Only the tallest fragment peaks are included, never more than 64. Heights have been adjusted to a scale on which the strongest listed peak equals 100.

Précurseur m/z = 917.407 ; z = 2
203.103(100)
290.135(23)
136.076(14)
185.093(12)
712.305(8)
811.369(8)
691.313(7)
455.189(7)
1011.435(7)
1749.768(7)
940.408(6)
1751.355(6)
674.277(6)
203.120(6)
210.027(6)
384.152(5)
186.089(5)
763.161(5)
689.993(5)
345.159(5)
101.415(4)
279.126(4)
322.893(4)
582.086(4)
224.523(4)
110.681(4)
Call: APNGDAWVEAGGQQYSPS
Est. probability: 90%
Calculated mass: 1832.7966 Da
Explained intensity: 70%
Backbone bonds with an ion: 6 of 17
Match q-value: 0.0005
Organism: Marchantia polymorpha
Residues whose order the peaks leave open: A1-D5, A6-W7, A10-Y15, P17-S18
Fragment matches:
203.103,y2
290.135,y3
455.189,b5
712.305,b7
811.369,b8
940.408,b9
185.093,y2-H2O
186.089,int. GQ
384.152,int. PNGD
136.076,imm Y

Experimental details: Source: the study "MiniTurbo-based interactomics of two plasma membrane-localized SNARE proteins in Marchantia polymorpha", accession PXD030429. The material is from Marchantia polymorpha. The digest was prepared with trypsin. Fragmentation was carried out by HCD, with Q Exactive as the instrument.